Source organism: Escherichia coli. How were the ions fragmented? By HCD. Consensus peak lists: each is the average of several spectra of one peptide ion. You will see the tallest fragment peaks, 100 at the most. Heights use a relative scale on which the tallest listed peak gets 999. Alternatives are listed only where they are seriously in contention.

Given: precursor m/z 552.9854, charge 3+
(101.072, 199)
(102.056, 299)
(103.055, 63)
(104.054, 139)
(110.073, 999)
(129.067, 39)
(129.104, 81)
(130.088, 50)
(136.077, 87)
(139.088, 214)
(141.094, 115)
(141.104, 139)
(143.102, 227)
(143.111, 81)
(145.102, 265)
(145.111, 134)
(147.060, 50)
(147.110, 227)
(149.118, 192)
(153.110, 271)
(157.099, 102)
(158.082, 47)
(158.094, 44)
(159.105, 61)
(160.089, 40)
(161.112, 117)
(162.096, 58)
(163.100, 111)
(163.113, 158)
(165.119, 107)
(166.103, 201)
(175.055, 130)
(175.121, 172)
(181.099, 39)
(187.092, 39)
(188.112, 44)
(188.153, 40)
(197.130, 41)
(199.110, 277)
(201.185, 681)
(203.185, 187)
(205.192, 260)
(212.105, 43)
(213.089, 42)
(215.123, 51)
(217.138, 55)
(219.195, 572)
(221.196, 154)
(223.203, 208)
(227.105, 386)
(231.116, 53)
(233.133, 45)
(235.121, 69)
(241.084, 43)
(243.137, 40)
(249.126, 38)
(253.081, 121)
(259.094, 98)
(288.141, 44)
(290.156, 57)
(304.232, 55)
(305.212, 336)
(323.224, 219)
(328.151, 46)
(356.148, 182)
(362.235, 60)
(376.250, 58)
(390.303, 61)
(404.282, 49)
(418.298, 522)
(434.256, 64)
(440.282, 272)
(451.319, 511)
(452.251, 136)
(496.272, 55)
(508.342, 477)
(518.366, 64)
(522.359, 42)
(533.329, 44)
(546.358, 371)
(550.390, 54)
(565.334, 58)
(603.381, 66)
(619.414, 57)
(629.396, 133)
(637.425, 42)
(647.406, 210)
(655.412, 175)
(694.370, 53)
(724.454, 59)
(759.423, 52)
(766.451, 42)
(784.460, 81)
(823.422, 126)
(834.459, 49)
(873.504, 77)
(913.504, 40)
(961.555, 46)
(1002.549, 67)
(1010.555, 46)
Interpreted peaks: 418.298 b1, 451.319 y1, 508.342 y2, 546.358 b2, 305.212 cleaved tag, 102.056 imm. E, 647.406 b3, 101.072 imm. Q, 356.148 internal PEE, 655.412 y3, 629.396 b3-18, 784.460 y4, 873.504 b5, 1002.549 b6, 518.366 a2, 390.303 a1, 619.414 a3, 328.151 internal TPE, 1010.555 y6, 766.451 y4-18, 913.504 y5
Possible identities: {"(+304.21)-LQTPEEFGK(+304.21)": "99%"}
PTMs: an iTRAQ 8-plex tag on the N-terminus and an iTRAQ 8-plex tag on K9; Molecular formula: C61[13C]14H121N17[15N]2O22; Theoretical neutral mass: 1655.9344 Da; Backbone bonds with an ion: 8 of 8; Protein match: Multidrug resistance protein MdtF (mdtF, P37637); Taxon: Escherichia coli; Residues whose order the peaks leave open: none